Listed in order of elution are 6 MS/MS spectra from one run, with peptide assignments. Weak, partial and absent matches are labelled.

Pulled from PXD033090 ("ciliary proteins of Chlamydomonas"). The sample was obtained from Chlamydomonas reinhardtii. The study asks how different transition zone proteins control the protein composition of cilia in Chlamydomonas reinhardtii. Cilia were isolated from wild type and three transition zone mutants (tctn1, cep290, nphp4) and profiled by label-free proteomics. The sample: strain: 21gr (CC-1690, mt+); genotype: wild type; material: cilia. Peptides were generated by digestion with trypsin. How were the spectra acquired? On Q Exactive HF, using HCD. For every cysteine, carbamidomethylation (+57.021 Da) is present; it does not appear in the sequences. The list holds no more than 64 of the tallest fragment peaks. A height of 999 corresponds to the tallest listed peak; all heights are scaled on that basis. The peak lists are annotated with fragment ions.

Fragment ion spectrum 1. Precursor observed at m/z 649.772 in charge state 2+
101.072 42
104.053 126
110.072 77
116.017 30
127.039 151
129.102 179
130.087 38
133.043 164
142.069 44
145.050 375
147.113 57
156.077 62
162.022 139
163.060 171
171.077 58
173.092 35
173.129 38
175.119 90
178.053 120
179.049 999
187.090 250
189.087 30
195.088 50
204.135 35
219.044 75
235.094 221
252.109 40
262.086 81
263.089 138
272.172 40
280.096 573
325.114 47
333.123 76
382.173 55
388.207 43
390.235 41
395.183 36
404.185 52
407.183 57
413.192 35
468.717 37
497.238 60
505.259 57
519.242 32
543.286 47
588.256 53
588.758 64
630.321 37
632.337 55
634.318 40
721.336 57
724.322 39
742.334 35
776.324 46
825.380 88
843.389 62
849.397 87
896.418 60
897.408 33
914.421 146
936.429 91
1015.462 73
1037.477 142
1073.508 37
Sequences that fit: unidentified

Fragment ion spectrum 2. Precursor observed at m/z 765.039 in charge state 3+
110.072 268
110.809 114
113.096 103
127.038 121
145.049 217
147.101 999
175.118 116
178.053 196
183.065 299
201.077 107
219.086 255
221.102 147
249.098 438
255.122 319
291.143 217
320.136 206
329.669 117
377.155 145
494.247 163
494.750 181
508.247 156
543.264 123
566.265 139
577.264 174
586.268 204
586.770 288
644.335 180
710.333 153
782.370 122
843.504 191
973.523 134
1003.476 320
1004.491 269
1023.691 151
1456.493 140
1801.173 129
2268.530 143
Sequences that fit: unknown

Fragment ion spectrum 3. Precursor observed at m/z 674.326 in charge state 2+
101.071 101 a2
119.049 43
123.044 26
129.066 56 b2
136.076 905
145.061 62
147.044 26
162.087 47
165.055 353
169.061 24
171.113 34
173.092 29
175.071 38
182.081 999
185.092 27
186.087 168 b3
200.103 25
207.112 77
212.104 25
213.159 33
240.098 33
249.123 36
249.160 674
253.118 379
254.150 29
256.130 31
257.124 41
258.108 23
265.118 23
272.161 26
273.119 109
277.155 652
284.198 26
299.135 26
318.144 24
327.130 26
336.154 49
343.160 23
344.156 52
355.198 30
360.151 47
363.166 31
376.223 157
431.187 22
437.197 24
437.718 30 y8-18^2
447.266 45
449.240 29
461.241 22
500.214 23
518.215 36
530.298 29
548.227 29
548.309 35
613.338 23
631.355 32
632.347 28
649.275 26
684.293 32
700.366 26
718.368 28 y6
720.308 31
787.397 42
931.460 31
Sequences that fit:
#1 GAGGGRSSSRDGQR, probability 0.25

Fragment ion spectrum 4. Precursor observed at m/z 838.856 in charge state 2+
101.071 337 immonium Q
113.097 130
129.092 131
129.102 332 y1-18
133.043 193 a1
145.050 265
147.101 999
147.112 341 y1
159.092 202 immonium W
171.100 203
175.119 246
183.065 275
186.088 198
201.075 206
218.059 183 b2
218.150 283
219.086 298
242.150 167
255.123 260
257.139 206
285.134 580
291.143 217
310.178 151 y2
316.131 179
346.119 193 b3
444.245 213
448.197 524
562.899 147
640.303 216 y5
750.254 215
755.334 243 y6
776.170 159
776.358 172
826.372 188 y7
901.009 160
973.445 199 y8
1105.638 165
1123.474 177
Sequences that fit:
#1 CGQGEATFADGSWYK, probability 0.99
Chemical formula: C73H101N19O25S; Monoisotopic mass: 1675.6937 Da; Species: Chlamydomonas reinhardtii

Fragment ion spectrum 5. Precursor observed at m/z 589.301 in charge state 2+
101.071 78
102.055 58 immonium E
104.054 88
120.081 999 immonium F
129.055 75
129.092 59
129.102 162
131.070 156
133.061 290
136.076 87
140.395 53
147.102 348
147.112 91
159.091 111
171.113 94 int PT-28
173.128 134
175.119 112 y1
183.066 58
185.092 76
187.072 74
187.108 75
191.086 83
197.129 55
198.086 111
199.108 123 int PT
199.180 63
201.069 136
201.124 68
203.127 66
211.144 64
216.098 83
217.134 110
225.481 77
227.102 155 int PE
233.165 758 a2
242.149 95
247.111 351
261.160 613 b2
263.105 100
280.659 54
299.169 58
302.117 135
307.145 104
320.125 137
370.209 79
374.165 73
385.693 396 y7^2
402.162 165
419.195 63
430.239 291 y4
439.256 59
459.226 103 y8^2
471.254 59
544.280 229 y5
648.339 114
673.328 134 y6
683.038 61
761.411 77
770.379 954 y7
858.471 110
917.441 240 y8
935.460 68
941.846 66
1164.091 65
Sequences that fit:
#1 LFFPENPTGR, probability 0.75

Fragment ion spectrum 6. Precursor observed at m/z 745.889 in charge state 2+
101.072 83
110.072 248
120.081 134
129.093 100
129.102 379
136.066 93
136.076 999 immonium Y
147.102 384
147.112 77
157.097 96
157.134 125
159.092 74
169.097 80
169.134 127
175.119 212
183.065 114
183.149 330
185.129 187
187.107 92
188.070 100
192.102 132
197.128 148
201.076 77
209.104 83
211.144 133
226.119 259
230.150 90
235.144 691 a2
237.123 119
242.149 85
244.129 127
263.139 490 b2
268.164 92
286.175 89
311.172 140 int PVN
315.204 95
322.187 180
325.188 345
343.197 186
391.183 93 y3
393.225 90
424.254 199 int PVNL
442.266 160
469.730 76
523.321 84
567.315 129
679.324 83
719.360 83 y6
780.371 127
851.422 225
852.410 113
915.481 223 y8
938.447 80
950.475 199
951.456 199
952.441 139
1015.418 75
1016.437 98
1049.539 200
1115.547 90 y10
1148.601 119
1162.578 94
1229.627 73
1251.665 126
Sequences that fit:
#1 YVLAEPVNLTKDE, probability 0.55
Another precursor seems to contribute: GVSVVVVATSSADATK/2 at m/z 745.91, with 147.11 y1, 157.10 b2, 244.13 b3, 343.20 b4, 442.27 b5, 679.32 y7, 780.37 y8, 950.48 y10